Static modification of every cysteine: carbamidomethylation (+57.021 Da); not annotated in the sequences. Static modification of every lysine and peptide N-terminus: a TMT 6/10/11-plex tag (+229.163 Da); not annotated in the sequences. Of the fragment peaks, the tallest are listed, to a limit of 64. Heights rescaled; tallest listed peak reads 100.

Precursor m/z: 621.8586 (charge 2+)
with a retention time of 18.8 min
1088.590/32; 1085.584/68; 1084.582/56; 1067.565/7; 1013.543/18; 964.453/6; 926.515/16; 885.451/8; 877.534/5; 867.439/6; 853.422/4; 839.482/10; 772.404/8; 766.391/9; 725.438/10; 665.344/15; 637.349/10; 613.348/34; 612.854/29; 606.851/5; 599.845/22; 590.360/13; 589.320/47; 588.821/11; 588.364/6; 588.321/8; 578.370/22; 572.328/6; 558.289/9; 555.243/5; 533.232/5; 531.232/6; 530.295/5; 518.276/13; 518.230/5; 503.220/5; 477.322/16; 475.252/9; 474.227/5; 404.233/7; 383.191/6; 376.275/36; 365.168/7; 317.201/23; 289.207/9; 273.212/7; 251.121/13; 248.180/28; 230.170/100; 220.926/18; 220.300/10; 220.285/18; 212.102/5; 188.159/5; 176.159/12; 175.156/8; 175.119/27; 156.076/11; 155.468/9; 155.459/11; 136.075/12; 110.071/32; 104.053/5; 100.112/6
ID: SSNFTTK (0.99)
Precursor mass error: +0.4 ppm
Explained intensity: 36%
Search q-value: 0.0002
Neutral mass: 1241.703 Da
Order taken from the database: none
Fragment matches: 230.17 -> tag ion | 289.21 -> a1 | 317.20 -> b1 | 376.28 -> y1 | 404.23 -> b2 | 477.32 -> y2 | 518.28 -> b3 | 578.37 -> y3 | 612.85 -> prec-H2O++ | 613.35 -> prec-NH3++ | 637.35 -> a4 | 665.34 -> b4 | 725.44 -> y4 | 766.39 -> b5 | 839.48 -> y5 | 867.44 -> b6 | 926.52 -> y6

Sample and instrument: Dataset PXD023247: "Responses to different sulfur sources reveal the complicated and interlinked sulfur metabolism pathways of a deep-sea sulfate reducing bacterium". The sample was prepared from Oceanidesulfovibrio marinus. The sample: run type: fraction series; strain: CS1; material: cells. Proteolysis was carried out with trypsin. Note that the data were acquired on Q Exactive Plus with HCD fragmentation.